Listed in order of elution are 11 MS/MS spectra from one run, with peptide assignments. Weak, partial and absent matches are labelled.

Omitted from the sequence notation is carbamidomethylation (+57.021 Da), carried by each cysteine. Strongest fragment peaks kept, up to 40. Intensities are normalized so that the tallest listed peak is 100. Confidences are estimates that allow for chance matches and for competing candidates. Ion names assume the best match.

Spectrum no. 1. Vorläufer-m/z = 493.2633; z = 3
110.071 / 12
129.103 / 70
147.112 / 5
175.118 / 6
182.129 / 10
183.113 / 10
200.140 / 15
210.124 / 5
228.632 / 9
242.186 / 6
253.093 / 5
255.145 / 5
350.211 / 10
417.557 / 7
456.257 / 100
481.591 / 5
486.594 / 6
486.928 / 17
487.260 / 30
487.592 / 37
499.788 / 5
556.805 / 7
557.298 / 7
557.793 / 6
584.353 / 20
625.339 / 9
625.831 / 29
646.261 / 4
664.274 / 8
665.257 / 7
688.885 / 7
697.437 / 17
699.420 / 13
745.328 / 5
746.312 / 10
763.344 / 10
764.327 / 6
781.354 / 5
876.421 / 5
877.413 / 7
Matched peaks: none made
Assignment: none found

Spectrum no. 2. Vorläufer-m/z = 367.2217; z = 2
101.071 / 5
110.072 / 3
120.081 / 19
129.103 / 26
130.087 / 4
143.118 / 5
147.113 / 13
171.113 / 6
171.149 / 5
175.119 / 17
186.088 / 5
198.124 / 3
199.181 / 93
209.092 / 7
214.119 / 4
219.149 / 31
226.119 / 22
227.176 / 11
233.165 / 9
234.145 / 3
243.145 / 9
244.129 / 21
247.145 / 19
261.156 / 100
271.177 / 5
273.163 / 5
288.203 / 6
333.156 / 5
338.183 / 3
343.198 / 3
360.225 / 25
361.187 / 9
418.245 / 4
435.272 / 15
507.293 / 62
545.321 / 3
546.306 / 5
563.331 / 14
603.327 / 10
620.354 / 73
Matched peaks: none made
Assignment: no peptide assigned

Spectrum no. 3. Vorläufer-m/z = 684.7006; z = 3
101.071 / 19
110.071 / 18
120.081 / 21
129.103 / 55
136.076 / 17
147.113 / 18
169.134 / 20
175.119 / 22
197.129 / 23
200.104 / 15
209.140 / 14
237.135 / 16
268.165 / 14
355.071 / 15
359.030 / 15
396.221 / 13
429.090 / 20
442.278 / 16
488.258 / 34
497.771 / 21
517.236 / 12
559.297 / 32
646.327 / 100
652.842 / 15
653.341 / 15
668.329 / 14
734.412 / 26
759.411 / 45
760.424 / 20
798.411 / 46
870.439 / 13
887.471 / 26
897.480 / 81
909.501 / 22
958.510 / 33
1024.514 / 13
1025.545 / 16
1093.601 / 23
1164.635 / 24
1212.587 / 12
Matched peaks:
ion	m/z
imm. Q	101.071
a2	129.103
internal VP-CO	169.134
y1	175.119
internal VP	197.129
internal AQ	200.104
internal PVA	268.165
y4	488.258
b10²⁺	497.771
y5	559.297
y6	646.327
y7	759.411
b8	798.411
y8-NH3	870.439
y8	887.471
b9	897.480
y9	958.510
b11	1093.601
b12	1164.635
Assignment: VGLAGREDVPVAQLSAGQQR isolated at M+1 90%
Chemical formula: C86H147N29O29
Order taken from the database: V1-D8, G17-Q19

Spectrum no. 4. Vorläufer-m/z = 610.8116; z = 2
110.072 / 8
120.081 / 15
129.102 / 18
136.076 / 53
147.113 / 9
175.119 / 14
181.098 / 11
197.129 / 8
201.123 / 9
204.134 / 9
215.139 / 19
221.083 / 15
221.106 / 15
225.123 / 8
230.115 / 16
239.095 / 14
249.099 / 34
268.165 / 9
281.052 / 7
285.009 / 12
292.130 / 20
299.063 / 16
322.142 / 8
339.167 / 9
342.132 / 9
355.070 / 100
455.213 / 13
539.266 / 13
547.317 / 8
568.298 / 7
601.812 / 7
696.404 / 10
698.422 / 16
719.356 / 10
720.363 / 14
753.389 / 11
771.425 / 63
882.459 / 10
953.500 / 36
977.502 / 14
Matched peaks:
ion	m/z
y1-H2O	129.102
imm. Y	136.076
y1	147.113
y2	204.134
b3	322.142
internal PED	342.132
internal PEDL	455.213
internal PEDLI	568.298
prec-H2O²⁺	601.812
y7	771.425
y8-NH3	882.459
Assignment: SAYQPEDLIGK 90%
Chemical formula: C54H85N13O19
Order taken from the database: S1-Y3, P5-I9

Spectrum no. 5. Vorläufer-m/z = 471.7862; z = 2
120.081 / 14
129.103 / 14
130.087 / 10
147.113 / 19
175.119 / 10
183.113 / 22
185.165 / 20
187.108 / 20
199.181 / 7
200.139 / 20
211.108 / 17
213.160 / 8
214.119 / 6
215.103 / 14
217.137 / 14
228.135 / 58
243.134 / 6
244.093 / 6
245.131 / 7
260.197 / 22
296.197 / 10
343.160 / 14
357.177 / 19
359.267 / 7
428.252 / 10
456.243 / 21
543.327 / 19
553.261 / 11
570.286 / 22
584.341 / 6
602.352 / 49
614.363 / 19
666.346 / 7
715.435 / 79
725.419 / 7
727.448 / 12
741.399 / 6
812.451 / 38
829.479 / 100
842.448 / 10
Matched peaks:
ion	m/z
y1-H2O	129.103
y1-NH3	130.087
y1	147.113
internal VI-CO	185.165
a2	200.139
b2-NH3	211.108
internal VI	213.160
internal NV	214.119
b2	228.135
internal IE	243.134
internal EN	244.093
y2	260.197
internal ENV	343.160
internal NIE	357.177
y3	359.267
y5-H2O	584.341
y5	602.352
b6-NH3	666.346
y6	715.435
y7-NH3	812.451
y7	829.479
Assignment: INIENVIK 99%
Chemical formula: C42H75N11O13
Order taken from the database: E4-N5
Probable co-eluting peptide: DVLAGLTPR, 2+, precursor 471.27. Ions: y1 175.119, b2 215.103, b5 456.243, y5 543.327, y6 614.363, y7 727.448

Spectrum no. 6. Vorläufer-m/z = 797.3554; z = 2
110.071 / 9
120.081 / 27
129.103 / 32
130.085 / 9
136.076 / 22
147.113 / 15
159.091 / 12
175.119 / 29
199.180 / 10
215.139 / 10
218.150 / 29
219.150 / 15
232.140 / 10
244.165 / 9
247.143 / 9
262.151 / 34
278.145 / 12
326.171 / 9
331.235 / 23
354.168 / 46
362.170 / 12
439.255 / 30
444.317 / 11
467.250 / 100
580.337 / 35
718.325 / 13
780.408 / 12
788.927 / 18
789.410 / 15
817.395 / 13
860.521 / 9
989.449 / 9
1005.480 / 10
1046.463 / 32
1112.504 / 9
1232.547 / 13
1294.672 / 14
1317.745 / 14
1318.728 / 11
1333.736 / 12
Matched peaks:
ion	m/z
imm. H	110.071
imm. F	120.081
imm. Y	136.076
imm. W	159.091
y1	175.119
a2	219.150
b2	247.143
b3	362.170
y6	718.325
y7	817.395
y9	989.449
y10	1046.463
y11	1232.547
Assignment: VFDWGGDVAGHYDR 99%
Chemical formula: C72H96N20O22
Order taken from the database: V1-F2, G6-D7, A9-D13

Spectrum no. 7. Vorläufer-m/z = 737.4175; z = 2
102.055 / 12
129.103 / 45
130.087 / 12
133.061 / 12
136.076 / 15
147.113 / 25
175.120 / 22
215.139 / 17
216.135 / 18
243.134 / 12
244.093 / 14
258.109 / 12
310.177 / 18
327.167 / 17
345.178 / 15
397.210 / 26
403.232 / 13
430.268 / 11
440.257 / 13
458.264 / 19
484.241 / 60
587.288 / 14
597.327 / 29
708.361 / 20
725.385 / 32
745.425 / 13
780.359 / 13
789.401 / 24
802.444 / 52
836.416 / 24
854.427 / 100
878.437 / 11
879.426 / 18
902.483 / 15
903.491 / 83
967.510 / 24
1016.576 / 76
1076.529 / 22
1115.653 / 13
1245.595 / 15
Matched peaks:
ion	m/z
y1	175.120
internal GTSV	345.178
y3	403.232
a5	430.268
b5-H2O	440.257
b5	458.264
y7	745.425
y8	802.444
y9	903.491
y10	1016.576
y11	1115.653
Assignment: LGTSVLTGGTLALDR 99%
Chemical formula: C63H112N18O22
Order taken from the database: L1-S4, G9-A12, L13-D14

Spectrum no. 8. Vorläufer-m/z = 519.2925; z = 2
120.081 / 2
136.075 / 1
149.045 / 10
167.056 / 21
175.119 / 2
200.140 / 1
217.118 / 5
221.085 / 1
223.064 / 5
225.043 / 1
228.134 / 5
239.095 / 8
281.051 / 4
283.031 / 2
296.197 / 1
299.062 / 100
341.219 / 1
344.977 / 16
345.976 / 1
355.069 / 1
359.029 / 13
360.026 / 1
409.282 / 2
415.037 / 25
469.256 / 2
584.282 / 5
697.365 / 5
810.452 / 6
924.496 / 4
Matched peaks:
ion	m/z
imm. F	120.081
y1	175.119
a2	200.140
b2	228.134
b3	341.219
y3	469.256
y4	584.282
y5	697.365
y6	810.452
y7	924.496
Assignment: INLIDFFR 90%
Chemical formula: C50H76N12O12
Order taken from the database: none

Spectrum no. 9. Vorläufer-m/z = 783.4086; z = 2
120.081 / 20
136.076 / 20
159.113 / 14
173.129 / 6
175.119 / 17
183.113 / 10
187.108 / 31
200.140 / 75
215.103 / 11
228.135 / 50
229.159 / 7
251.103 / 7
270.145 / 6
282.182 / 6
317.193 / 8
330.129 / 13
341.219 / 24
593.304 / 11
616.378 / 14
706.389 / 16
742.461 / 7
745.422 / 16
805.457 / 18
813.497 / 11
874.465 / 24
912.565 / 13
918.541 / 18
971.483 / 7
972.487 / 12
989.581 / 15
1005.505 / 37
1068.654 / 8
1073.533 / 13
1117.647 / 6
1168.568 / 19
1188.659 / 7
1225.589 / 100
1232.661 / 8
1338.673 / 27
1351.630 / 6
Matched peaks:
ion	m/z
imm. Y	136.076
y1	175.119
a2	200.140
b2	228.135
y3	317.193
b3	341.219
y6	616.378
y7	745.422
y8	874.465
y9	1005.505
y10	1168.568
y11	1225.589
y12	1338.673
Assignment: NLIGYMEESLVAAR 90%
Chemical formula: C68H112N18O22S
Order taken from the database: N1-L2, S9-V11

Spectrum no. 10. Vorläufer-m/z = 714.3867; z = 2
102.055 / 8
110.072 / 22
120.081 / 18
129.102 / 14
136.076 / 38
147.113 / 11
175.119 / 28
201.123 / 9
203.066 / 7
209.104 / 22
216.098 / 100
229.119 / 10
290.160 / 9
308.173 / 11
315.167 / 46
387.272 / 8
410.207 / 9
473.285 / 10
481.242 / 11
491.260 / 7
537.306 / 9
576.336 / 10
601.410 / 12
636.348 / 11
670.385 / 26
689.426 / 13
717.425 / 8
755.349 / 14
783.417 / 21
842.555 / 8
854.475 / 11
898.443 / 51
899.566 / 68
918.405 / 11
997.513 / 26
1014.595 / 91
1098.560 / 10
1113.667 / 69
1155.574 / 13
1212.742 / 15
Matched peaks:
ion	m/z
y1	175.119
b4	410.207
b5	481.242
y5	491.260
y7	717.425
Assignment: [Gln->pyro-Glu]-QLNAAMVILGTTGR 90%
Chemical formula: C61H106N18O19S
Order taken from the database: Q1-A4, M6-V7, G10-G13
Probable co-eluting peptide: SDAGTVDFYGQLR, 2+, precursor 714.84. Ions: b2 203.066, y4 473.285, y5 636.348, y6 783.417, y7 898.443, y8 997.513, y9 1098.560, y10 1155.574

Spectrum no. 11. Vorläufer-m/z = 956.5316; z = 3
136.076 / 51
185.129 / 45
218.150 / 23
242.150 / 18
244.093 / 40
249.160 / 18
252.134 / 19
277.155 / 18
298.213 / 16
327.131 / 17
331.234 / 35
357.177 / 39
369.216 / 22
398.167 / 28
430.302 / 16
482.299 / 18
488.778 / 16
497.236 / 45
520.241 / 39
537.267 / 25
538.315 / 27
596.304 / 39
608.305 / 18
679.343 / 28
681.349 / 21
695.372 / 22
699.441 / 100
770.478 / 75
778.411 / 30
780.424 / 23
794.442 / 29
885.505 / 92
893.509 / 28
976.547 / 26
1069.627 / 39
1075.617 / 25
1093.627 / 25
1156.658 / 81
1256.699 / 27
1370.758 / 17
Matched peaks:
ion	m/z
imm. Y	136.076
b2	185.129
y2	218.150
internal LQ	242.150
internal QD	244.093
internal YL-CO	249.160
internal YL	277.155
b3	298.213
internal PDN	327.131
y3	331.234
internal LQD	357.177
internal PATV	369.216
internal PDNA	398.167
y4	430.302
internal PATVI	482.299
internal PDNAV	497.236
internal YLQD	520.241
internal PDNAVV	596.304
b7	695.372
y7	699.441
y8	770.478
b8	794.442
y9	885.505
b9	893.509
b10-H2O	976.547
y11	1069.627
b11-H2O	1075.617
b11	1093.627
y12	1156.658
b12	1256.699
y14	1370.758
Assignment: IALPDNAVVTVYLQDVSLADAPATVIAK 99%
Chemical formula: C130H215N31O41
Order taken from the database: I1-A2, P4-A7, T10-V11, L13-Q14, D15-V16, L18-A19, P22-T24, A27-K28

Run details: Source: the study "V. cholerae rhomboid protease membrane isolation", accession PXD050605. Species sampled: Vibrio cholerae O1 biovar El Tor str. N16961. Experimental condition: strain: N16961; material: membrane fraction; fraction: gel band 10. The peptides result from digestion with trypsin. Measured on Orbitrap Fusion Lumos.